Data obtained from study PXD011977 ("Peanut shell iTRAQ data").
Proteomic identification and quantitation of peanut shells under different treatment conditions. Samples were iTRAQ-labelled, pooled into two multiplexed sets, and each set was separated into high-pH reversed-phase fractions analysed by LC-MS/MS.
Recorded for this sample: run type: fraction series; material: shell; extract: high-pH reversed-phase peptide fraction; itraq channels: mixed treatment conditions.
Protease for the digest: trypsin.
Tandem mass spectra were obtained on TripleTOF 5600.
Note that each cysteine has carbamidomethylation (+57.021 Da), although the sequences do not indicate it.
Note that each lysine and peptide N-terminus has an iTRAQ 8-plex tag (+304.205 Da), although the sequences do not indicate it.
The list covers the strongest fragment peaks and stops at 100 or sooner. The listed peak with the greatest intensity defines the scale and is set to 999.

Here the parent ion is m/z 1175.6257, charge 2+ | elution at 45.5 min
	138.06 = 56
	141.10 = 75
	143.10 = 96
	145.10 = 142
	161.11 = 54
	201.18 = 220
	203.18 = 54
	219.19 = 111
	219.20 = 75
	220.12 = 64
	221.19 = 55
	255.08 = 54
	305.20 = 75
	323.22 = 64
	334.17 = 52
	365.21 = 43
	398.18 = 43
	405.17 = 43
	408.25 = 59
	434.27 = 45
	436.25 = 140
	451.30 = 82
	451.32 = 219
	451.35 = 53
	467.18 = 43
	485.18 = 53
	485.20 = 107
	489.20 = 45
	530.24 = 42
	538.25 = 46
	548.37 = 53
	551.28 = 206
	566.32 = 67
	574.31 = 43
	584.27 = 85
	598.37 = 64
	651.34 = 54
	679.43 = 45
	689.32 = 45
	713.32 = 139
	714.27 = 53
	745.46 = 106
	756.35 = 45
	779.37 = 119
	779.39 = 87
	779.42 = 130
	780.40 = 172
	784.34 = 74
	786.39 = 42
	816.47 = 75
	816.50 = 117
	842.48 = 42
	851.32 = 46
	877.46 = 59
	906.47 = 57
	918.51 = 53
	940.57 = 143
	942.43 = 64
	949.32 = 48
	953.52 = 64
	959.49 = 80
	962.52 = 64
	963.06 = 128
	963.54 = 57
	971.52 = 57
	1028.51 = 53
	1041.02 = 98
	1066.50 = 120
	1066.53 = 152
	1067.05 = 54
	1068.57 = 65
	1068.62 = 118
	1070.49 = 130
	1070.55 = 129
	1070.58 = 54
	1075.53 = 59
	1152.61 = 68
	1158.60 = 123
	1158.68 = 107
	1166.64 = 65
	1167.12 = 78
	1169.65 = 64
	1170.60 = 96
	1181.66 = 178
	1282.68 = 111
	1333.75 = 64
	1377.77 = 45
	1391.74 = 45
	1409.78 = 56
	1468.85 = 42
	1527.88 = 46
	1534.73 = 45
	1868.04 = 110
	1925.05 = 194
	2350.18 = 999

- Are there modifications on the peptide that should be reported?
  No.

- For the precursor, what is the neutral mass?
  It is 2349.237 Da, since (m/z − 1.00728) × 2 gives that value.

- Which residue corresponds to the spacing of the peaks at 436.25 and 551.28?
  Delta = 115.03; match: aspartate (D) (residue mass 115.03).

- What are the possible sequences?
  MDIDYQVLHDAFFK, 0.99

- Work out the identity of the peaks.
  - a1+, 408.25
- b1+, 436.25
- y1+, 451.32
- b2+, 551.28
- y3+, 745.46
- b4+, 779.39
- y4+, 816.50
- y6+, 1068.57
- precursor-H2O++, 1166.64
- precursor-NH3++, 1167.12
- y7+, 1181.66
- b8+, 1282.68
- y9-NH3+, 1391.74
- b10+, 1534.73

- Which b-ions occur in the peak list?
  b1, b2, b4, b8 and b10.